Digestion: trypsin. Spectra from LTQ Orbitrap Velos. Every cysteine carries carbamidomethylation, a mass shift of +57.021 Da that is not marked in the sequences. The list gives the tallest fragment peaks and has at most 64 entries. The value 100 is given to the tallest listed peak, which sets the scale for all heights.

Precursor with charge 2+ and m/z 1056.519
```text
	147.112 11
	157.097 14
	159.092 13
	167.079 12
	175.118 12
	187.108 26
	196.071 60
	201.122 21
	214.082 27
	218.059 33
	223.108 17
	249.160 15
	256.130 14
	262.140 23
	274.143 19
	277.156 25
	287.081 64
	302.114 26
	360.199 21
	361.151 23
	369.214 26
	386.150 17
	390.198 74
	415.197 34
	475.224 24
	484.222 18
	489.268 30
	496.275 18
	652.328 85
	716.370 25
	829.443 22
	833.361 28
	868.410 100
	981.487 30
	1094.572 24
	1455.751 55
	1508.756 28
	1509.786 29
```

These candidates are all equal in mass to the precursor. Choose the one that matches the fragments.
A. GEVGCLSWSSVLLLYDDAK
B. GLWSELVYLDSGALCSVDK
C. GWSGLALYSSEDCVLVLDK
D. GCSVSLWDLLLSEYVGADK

D fits best.

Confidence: 0.99
Fragment ions: 147.112 y1, 157.097 internal VG, 159.092 W immonium, 187.108 internal SV, 201.122 internal SL, 218.059 b2, 262.140 y2, 287.081 b3-18, 302.114 internal WD, 386.150 b4-18, 390.198 y4, 415.197 internal LWD, 489.268 y5, 652.328 y6, 868.410 y8, 981.487 y9, 1094.572 y10, 1508.756 y13